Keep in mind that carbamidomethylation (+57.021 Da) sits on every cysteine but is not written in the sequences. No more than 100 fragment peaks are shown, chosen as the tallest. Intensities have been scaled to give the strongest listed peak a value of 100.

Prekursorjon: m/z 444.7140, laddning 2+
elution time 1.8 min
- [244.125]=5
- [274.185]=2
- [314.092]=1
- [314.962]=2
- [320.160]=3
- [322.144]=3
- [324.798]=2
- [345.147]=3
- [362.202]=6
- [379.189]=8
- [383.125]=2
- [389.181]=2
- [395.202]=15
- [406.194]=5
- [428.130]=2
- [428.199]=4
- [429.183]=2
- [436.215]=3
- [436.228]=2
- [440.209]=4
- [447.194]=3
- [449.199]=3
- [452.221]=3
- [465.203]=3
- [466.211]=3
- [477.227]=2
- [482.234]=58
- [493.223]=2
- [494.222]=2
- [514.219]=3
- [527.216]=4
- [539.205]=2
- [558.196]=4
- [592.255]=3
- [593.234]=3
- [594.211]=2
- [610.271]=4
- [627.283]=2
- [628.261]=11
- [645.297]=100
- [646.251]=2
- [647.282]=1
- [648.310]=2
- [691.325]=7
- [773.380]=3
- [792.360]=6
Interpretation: DKYSGYR
Confidence: confident, 99%
Calculated mass: 887.4137 Da; Mass error: -0.3 ppm; Matched intensity: 61%; Bond coverage: 3 of 6; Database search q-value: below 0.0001; Neutral mass: 887.413 Da
Peak identities:
* 244.125 = b2
* 389.181 = b3-H2O
* 395.202 = y3
* 436.215 = internal KYSG
* 465.203 = y4-NH3
* 482.234 = y4
* 494.222 = b4
* 627.283 = y5-H2O
* 645.297 = y5

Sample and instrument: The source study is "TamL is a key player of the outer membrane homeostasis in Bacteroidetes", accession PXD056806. Sample from Flavobacterium johnsoniae. Sample conditions: medium: CYE medium. Protein cleavage by trypsin. MS instrument: timsTOF Pro.